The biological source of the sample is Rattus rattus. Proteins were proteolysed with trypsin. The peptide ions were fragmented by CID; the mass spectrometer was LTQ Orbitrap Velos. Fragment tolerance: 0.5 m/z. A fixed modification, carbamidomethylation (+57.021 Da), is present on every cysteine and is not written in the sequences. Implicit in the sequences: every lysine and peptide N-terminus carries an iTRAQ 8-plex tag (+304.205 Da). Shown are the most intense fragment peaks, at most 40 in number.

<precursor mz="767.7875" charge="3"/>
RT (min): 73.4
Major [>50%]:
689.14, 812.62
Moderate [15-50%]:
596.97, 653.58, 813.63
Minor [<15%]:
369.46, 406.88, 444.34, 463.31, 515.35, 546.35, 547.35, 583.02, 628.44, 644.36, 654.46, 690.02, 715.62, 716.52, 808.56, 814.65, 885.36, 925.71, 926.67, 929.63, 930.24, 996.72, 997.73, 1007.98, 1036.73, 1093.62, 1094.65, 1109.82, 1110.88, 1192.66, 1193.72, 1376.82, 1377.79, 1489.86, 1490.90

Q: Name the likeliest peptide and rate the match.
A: VAAFDLDGVLALPSIAGVLR
Reliability: 99%
Alternative assignments: nothing close

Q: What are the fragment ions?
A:
444.34 y4+
515.35 y5+
628.44 y6+
812.62 y8+
406.88 y8++
925.71 y9+
996.72 y10+
1109.82 y11+
1093.62 b8+
1192.66 b9+
596.97 b9++
653.58 b10++
1376.82 b11+
689.14 b11++
1489.86 b12+
929.63 b16++
813.63 y8+ 13C
926.67 y9+ 13C
997.73 y10+ 13C
1094.65 b8+ 13C
1110.88 y11+ 13C
1193.72 b9+ 13C
1490.90 b12+ 13C

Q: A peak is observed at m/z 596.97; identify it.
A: m/z: 596.97 | Ion: b9++ | Description: the first 9 residues (VAAFDLDGV), charge 2+